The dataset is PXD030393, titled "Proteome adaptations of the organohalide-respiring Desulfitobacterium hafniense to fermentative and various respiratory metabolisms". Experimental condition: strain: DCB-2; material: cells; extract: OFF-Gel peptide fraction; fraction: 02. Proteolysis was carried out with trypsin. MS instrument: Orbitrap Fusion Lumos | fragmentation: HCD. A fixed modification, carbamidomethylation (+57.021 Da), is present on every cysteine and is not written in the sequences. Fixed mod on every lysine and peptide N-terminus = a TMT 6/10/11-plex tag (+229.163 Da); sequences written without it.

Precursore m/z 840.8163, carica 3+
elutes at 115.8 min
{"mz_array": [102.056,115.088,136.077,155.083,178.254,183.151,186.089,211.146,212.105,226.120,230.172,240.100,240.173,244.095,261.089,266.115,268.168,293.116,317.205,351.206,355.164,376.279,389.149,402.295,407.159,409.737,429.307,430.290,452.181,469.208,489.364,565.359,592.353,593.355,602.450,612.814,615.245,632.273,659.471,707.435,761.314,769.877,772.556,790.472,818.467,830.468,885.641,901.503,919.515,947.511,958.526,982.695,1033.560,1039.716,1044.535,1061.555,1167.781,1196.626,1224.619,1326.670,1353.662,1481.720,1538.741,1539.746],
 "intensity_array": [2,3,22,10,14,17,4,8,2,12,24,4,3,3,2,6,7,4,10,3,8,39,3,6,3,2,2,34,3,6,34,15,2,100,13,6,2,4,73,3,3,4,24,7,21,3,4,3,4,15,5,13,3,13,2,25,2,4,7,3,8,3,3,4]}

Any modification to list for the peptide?
No, none.

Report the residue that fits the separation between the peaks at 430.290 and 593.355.
The peaks are 163.065 apart, matching tyrosine (Y) with residue mass 163.063.

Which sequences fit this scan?
SLYPQENYEQGPLLGLIK
Reliability: high
Competing matches: n/a

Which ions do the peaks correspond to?
376.279 y1+; 489.364 y2+; 602.450 y3+; 659.471 y4+; 772.556 y5+; 885.641 y6+; 982.695 y7+; 1039.716 y8+; 1167.781 y9+; 317.205 b1+; 430.290 b2+; 593.355 b3+; 818.467 b5+; 947.511 b6+; 1061.555 b7+; 1224.619 b8+; 1353.662 b9+; 1481.720 b10+; 1538.741 b11+; 1044.535 b7-NH3+; 402.295 a2+; 565.359 a3+; 790.472 a5+; 919.515 a6+; 1033.560 a7+; 1196.626 a8+; 155.083 internal-GP; 183.151 internal-PL-CO; 186.089 internal-QG; 211.146 internal-PL; 226.120 internal-PQ; 244.095 internal-EN; 268.168 internal-GPL; 293.116 internal-YE; 355.164 internal-PQE; 389.149 internal-ENY-H2O; 407.159 internal-ENY; 469.208 internal-PQEN; 632.273 internal-PQENY; 761.314 internal-PQENYE; 102.056 immonium E; 136.077 immonium Y; 230.172 tag ion; 1539.746 b11+ 13C